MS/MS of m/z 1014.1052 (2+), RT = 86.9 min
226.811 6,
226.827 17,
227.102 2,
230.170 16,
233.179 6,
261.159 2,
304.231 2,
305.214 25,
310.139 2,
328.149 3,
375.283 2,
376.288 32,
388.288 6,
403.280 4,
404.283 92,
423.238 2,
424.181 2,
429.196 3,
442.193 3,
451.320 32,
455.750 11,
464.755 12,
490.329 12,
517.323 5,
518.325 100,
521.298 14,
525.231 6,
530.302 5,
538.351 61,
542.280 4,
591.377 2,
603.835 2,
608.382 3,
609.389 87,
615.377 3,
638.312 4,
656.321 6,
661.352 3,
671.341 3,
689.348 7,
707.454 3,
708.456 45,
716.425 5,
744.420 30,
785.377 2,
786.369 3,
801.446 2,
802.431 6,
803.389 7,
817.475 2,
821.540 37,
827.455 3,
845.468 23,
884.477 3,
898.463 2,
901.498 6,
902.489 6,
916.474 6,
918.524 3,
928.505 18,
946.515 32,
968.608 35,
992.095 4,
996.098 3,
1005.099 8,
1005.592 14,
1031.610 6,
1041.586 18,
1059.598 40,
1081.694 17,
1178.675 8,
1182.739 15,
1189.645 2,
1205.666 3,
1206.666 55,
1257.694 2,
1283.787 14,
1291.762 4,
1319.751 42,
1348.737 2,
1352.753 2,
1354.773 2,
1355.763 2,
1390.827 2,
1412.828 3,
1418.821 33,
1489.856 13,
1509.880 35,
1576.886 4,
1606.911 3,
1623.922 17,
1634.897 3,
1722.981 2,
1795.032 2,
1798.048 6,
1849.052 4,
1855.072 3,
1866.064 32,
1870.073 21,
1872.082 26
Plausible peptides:
1. (tmtpro)-VNPETTLFLVASK(tmtpro) (secure)
Modifications: a TMTpro tag on the N-terminus and a TMTpro tag on K13
Error: -0.1 ppm
Share of listed intensity explained: 78%
Cleavages seen: 12 of 12
Neutral mass: 2026.196 Da
Assigned peaks: y1 at 451.320; y2 at 538.351; y3 at 609.389; y4 at 708.456; y5 at 821.540; y6 at 968.608; y7 at 1081.694; y8 at 1182.739; y9 at 1283.787; y10 at 1412.828; y11 at 1509.880; y12 at 1623.922; b1 at 404.283; b2 at 518.325; b3 at 615.377; b4 at 744.420; b5 at 845.468; b6 at 946.515; b7 at 1059.598; b8 at 1206.666; b9 at 1319.751; b10 at 1418.821; b11 at 1489.856; b12 at 1576.886; y3-H2O at 591.377; y12-NH3 at 1606.911; b5-H2O at 827.455; b6-H2O at 928.505; b7-H2O at 1041.586; b8-NH3 at 1189.645; a1 at 376.288; a2 at 490.329; a4 at 716.425; a5 at 817.475; a6 at 918.524; a7 at 1031.610; a8 at 1178.675; a9 at 1291.762; a10 at 1390.827; precursor-H2O^2+ at 1005.099; precursor-NH3^2+ at 1005.592; int. PE at 227.102; int. LF at 261.159; int. PET-H2O at 310.139; int. PET at 328.149; int. PETT at 429.196; int. NPET at 442.193; int. PETTL at 542.280; int. PETTLF at 689.348; tag ion at 305.214

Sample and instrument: The digest was prepared with trypsin. These spectra were measured on Orbitrap Fusion Lumos.